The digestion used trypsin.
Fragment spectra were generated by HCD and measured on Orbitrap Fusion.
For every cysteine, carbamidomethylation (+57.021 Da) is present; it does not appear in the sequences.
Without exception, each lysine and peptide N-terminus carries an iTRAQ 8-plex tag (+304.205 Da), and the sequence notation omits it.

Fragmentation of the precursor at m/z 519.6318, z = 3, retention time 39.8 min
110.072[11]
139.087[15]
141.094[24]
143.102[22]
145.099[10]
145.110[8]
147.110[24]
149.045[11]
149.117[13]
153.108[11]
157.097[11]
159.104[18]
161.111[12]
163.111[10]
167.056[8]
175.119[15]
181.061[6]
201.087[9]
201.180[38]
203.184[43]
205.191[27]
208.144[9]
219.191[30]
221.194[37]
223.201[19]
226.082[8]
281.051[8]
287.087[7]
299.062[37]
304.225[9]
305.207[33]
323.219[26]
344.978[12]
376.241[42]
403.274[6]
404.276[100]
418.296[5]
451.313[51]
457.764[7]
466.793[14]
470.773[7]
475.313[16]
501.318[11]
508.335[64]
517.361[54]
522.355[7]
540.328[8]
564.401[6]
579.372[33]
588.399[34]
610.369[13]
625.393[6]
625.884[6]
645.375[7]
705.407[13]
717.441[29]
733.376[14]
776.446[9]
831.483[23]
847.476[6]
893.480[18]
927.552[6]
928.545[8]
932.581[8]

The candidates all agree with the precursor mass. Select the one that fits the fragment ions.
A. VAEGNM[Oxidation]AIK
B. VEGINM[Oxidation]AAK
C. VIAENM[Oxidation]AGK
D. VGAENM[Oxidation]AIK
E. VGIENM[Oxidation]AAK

The answer is C.

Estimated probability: 0.99
Interpreted peaks:
m/z 451.313: y1
m/z 508.335: y2
m/z 579.372: y3
m/z 404.276: b1
m/z 517.361: b2
m/z 588.399: b3
m/z 717.441: b4
m/z 831.483: b5
m/z 776.446: y5-CH4SO